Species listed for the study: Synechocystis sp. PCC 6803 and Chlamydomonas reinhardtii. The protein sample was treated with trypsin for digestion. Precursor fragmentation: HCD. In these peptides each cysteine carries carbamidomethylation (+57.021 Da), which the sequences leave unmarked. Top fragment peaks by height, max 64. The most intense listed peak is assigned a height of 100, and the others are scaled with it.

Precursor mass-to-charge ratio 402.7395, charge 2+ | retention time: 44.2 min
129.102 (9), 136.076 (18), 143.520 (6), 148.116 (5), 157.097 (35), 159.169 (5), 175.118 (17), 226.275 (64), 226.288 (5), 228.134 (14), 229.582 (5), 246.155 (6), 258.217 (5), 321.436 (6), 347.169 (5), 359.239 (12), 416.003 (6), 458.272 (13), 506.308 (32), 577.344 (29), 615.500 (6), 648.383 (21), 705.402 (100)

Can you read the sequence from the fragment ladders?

Precursor m/z 402.7395 at 2+ works out to 803.464 Da neutral mass.

y series, reading in from the C-terminus, initial value water plus a proton (19.018):
y1 175.118: +156.100 = R
y2 246.155: +71.037 = A
y3 359.239: +113.084 = L/I
y4 506.308: +147.069 = F
y5 577.344: +71.036 = A
y6 648.383: +71.039 = A
y7 705.402: +57.019 = G
Last y ion to whole peptide (MH+): 99.07 = V

The b-ion series, read from the N-terminus, with a start of 1.007 (one proton):
b 157.097: +156.090 = tentatively R, or G + V, order unknown
b 228.134: +71.037 = A

For the matched peptide, VGAAFIAR, the calculated mass is 803.465 Da. The steps do not tell L from I, so the letters chosen there are not shown by the ladders.

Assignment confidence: near certain, 99%
Peak annotations: y7 at 705.402, b2 at 157.097, y4 at 506.308, y5 at 577.344, y6 at 648.383, y1 at 175.118, b3 at 228.134, y3 at 359.239, a2 at 129.102, y2 at 246.155, int(GAAF) at 347.169